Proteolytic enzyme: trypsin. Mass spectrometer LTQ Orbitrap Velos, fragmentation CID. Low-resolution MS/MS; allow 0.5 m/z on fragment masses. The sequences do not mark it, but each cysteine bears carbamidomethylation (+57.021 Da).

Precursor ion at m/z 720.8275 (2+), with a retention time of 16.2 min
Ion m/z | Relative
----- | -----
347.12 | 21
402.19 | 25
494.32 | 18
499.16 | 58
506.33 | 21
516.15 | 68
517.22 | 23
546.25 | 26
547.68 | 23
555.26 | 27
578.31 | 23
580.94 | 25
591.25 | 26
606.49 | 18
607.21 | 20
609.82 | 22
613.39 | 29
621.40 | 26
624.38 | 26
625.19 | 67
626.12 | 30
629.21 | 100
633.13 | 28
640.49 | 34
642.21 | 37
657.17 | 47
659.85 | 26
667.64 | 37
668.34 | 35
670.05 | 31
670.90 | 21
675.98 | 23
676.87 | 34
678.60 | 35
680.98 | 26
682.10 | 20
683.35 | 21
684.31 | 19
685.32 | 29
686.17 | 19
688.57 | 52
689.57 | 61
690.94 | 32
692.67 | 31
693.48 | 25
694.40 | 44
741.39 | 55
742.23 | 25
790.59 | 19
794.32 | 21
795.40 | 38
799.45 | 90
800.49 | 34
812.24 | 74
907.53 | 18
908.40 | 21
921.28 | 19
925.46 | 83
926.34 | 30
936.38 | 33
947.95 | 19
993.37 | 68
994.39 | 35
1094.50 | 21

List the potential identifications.
CGETGHVAINCSK(+8.01)
Match confidence: high, 99%

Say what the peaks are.
y5 (629.21) | y7 (799.45) | b9 (925.46) | b8 (812.24) | y9 (993.37) | y4 (516.15) | b7 (741.39) | b6 (642.21) | y9 13C (994.39) | y7 13C (800.49) | y8 (936.38) | b9 13C (926.34) | b7 13C (742.23) | y3 (402.19) | y10 2+ (547.68) | y4 13C (517.22) | b8-H2O (794.32) | y10 (1094.50) | b3 (347.12)

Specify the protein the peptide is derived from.
CCHC-type zinc finger nucleic acid binding protein (CNBP, P62633), residues 140 to 152.

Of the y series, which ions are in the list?
y3, y4, y5, y7, y8, y9 and y10.

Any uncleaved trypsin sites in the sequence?
Missed cleavages: none.

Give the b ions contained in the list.
b3, b6, b7, b8 and b9.